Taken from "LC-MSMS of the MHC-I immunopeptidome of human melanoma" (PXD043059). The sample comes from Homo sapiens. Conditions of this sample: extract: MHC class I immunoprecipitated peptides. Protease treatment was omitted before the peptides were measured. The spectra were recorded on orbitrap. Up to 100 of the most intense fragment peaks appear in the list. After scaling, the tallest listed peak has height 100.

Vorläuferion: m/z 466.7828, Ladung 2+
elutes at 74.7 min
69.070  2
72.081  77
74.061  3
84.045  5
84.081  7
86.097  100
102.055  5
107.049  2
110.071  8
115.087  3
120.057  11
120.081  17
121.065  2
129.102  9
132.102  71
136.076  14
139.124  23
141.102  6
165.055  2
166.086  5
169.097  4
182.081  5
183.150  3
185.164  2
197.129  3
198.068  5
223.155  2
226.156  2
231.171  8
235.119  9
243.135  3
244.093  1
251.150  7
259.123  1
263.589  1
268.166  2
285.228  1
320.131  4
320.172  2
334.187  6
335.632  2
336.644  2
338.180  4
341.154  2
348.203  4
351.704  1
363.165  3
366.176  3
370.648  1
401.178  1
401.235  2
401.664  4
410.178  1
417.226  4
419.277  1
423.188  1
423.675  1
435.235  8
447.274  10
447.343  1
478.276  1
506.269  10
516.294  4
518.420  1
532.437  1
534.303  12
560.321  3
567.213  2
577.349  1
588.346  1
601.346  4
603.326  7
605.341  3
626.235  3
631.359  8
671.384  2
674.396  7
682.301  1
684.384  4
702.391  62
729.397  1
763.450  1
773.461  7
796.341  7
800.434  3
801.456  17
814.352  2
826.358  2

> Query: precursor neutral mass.
Mass (neutral) 931.551 Da, computed as (m/z − 1.00728) × 2.

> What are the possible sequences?
1. VPHLSPAVI, confident, 99%

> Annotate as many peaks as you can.
immonium V (72.081), immonium L/I (86.097), immonium H (110.071), y1 (132.102), PA-CO internal (141.102), PA internal (169.097), b2 (197.129), HL-CO internal (223.155), y2 (231.171), PH internal (235.119), HL internal (251.150), PAV internal (268.166), HLS-H2O internal (320.172), b3 (334.187), HLS internal (338.180), PHL internal (348.203), b7++ (351.704), b8++ (401.235), a4 (419.277), PHLS internal (435.235), b4 (447.274), b5-H2O (516.294), b5 (534.303), PHLSPA internal (603.326), b6 (631.359), a7 (674.396), b7-H2O (684.384), b7 (702.391), b8 (801.456)

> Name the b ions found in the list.
b2, b3, b4, b5, b6, b7 and b8.